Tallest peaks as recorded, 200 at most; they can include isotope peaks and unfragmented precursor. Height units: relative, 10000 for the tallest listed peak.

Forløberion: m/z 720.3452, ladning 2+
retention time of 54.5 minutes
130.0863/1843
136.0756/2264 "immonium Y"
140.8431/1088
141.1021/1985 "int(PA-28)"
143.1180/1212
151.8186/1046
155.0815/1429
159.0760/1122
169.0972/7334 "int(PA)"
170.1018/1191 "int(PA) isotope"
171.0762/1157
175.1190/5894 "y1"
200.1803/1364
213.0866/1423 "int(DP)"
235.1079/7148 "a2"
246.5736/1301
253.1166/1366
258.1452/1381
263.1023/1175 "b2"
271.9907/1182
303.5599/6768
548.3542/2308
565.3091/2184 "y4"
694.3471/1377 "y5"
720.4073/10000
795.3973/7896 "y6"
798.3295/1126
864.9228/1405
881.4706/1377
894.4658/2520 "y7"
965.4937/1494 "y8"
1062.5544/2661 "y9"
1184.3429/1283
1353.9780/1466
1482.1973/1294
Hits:
1) DFDPAVTEYVQR (99%)
Mods: none | Bond coverage: 8 of 11 | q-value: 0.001 | Precursor neutral mass: 1438.676 Da | Residues the ladder does not order: D1-F2, Y9-Q11

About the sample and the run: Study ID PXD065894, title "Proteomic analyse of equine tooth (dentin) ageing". The sample is from Equus caballus. Conditions of this sample: material: dentin. Digestion of the proteins employed trypsin. The spectra were recorded on Q Exactive HF.